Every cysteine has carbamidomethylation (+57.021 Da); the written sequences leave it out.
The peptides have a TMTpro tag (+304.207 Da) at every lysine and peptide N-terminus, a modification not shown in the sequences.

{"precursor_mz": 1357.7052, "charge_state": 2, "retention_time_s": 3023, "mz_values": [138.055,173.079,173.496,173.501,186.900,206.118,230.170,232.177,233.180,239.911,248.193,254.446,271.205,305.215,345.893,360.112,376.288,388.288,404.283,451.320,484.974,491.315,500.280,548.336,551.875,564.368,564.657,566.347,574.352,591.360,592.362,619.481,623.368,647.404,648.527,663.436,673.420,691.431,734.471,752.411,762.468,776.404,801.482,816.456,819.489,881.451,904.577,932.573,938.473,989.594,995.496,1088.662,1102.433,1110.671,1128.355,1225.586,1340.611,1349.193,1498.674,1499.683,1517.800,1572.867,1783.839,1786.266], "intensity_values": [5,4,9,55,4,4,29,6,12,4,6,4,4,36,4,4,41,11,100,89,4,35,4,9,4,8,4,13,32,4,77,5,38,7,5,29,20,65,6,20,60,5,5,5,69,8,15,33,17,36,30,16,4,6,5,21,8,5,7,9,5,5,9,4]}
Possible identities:
- VSTVAGIGVQGTDTEGGEEGDK [confident, 99%]
Chemical formula: C101[13C]14H190N26[15N]4O44 | Precursor error: +2.0 ppm | Intensity explained: 80% | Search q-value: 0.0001 | Measured neutral mass: 2713.396 Da
Fragment ions: 404.283 -> b1, 451.320 -> y1, 592.362 -> b3, 819.489 -> b6, 691.431 -> b4, 762.468 -> b5, 376.288 -> a1, 623.368 -> y3, 305.215 -> cleaved tag, 989.594 -> b8, 491.315 -> b2, 932.573 -> b7, 574.352 -> b3-H2O, 995.496 -> y7, 663.436 -> a4, 1225.586 -> y9, 752.411 -> y4, 673.420 -> b4-H2O, 938.473 -> y6, 1088.662 -> b9, 904.577 -> a7, 566.347 -> y2, 1499.683 -> y12 iso1, 548.336 -> y2-H2O, 1340.611 -> y10, 881.451 -> y5, 564.368 -> a3, 1498.674 -> y12, 734.471 -> a5, 1349.193 -> parent-NH3++, 1572.867 -> b14-H2O, 801.482 -> b6-H2O

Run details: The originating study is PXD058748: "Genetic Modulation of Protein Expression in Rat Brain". Species: Rattus norvegicus. Conditions of this sample: material: whole brain. The proteins were cleaved with trypsin. Run on Orbitrap Fusion, fragmented with HCD.